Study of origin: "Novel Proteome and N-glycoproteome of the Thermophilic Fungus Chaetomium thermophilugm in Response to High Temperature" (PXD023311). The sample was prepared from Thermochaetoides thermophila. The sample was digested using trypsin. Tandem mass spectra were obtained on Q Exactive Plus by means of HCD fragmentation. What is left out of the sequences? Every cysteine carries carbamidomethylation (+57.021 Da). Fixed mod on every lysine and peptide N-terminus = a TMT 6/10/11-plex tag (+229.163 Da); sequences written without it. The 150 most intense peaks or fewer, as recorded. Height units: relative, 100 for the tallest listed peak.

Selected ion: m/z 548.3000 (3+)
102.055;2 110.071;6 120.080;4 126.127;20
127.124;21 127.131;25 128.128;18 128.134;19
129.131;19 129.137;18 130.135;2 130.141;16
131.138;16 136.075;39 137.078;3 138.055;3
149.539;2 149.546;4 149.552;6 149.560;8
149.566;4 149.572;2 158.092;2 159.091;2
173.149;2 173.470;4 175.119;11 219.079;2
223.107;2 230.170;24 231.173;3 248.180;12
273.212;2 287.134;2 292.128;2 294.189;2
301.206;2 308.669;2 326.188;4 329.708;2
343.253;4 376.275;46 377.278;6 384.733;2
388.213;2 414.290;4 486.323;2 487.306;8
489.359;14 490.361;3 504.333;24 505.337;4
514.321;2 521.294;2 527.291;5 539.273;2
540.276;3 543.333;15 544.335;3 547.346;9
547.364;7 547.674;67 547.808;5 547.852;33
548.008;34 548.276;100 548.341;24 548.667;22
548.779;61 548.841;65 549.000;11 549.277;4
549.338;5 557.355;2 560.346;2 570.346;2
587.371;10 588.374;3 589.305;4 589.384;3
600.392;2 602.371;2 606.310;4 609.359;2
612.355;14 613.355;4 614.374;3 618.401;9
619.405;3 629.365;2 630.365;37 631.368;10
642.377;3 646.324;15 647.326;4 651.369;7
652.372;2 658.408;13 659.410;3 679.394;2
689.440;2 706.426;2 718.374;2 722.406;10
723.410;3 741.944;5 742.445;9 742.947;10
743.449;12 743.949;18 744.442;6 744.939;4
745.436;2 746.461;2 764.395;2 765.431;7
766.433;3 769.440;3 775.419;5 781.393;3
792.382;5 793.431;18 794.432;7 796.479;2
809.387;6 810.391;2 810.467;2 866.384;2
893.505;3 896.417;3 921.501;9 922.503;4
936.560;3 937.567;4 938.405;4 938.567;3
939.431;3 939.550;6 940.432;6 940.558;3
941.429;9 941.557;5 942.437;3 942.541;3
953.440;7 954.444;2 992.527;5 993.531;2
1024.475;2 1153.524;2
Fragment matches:
102.055,Imm-E
126.127,tag reporter
127.124,tag reporter
127.131,tag reporter
128.128,tag reporter
128.134,tag reporter
129.131,tag reporter
129.137,tag reporter
130.135,tag reporter
130.141,tag reporter
131.138,tag reporter
136.075,Imm-Y
137.078,Imm-Y isotope
230.170,cleaved tag
231.173,cleaved tag isotope
294.189,y3-64^2+
326.188,y3^2+
343.253,b1
376.275,y1
377.278,y1 isotope
414.290,b2
486.323,y2-18
487.306,y2-17
504.333,y2
505.337,y2 isotope
543.333,b3
544.335,b3 isotope
587.371,y3-64
588.374,y3-64 isotope
602.371,a4
612.355,b4-18
613.355,b4-18 isotope
630.365,b4
631.368,b4 isotope
651.369,y3
652.372,y3 isotope
658.408,y4-64
659.410,y4-64 isotope
722.406,y4
723.410,y4 isotope
765.431,a5
766.433,a5 isotope
775.419,b5-18
793.431,b5
794.432,b5 isotope
992.527,b7
993.531,b7 isotope
Hits: {"LAESYQAM(+15.99)QK": "confident, 99%"}
Elemental formula: C66[13C]8H121N15[15N]2O22S | Calculated monoisotopic mass: 1641.8802 Da | Precursor error: -1.2 ppm | Cleavages seen: 9 of 9 | Protein match: Nascent polypeptide-associated complex subunit beta (CTHT_0014390, G0S1Q0) | Taxon: Chaetomium thermophilum | Observed mass: 1641.878 Da | Order not shown by the fragments: none